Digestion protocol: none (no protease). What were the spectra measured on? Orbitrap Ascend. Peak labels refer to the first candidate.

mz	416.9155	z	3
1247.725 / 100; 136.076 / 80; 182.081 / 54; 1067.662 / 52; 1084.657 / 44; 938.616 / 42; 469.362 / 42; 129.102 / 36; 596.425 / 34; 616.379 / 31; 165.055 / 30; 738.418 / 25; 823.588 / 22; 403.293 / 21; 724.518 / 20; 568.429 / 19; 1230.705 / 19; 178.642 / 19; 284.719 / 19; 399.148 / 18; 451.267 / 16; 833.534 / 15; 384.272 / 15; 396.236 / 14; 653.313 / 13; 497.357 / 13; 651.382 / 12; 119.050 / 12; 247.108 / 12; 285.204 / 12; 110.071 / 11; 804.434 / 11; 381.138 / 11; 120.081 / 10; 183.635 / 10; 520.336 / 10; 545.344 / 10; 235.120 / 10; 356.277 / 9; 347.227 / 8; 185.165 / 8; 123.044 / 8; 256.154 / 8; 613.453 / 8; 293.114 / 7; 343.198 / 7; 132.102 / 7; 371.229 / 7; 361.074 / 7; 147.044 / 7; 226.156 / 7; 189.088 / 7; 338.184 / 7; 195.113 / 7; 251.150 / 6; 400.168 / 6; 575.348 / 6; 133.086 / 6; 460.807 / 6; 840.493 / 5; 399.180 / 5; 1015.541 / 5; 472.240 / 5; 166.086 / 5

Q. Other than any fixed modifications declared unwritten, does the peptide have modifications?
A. None to report.

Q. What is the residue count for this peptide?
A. Residues: 10.

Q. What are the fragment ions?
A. 182.081 y1, 653.313 y5, 285.204 b2, 384.272 b3, 497.357 b4, 596.425 b5, 724.518 b6, 823.588 b7, 938.616 b8, 1067.662 b9, 293.114 y2-H2O, 183.635 b3-H2O++, 403.293 b7-H2O++, 460.807 b8-H2O++, 356.277 a3, 469.362 a4, 568.429 a5, 343.198 internal-KVD, 472.240 internal-KVDE, 136.076 immonium Y

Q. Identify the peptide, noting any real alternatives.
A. RKVLVKVDEY, secure, 99%